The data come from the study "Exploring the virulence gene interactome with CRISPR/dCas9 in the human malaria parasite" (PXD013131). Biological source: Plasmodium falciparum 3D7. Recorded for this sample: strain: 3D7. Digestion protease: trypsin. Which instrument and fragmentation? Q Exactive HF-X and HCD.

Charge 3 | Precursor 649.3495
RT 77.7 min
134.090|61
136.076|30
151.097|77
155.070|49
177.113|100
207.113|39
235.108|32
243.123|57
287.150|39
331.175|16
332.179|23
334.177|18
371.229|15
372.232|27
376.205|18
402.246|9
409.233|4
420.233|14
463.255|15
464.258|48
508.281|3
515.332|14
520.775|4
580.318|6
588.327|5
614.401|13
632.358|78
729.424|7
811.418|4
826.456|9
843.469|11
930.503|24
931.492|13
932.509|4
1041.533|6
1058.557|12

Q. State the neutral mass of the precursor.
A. The m/z less the proton mass (1.00728), all multiplied by 3, is 1945.027 Da.

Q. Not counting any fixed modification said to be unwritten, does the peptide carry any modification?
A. Modifications to report: none.

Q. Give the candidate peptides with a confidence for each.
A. SFVLSSPGIQSNDVLNIR
How sure: 0.99
Not ruled out: none close

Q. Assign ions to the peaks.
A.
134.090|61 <none>
136.076|30 <none>
151.097|77 <none>
155.070|49 <none>
177.113|100 <none>
207.113|39 <a2>
235.108|32 <b2>
243.123|57 <none>
287.150|39 <none>
331.175|16 <none>
332.179|23 <none>
334.177|18 <b3>
371.229|15 <none>
372.232|27 <none>
376.205|18 <none>
402.246|9 <y3>
409.233|4 <none>
420.233|14 <none>
463.255|15 <none>
464.258|48 <none>
508.281|3 <none>
515.332|14 <y4>
520.775|4 <y9-H2O 2+>
580.318|6 <none>
588.327|5 <none>
614.401|13 <y5>
632.358|78 <none>
729.424|7 <y6>
811.418|4 <none>
826.456|9 <none>
843.469|11 <y7>
930.503|24 <y8>
931.492|13 <none>
932.509|4 <none>
1041.533|6 <y9-NH3>
1058.557|12 <y9>

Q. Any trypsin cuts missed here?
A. No site was missed.

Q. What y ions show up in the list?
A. y3, y4, y5, y6, y7, y8 and y9.

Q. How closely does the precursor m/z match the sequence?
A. The mass error is -0.1 ppm, as the calculated m/z is 649.3496.

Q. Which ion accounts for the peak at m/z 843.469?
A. Assignment for m/z 843.469: y7, i.e. the last 7 residues (NDVLNIR), charge 1+.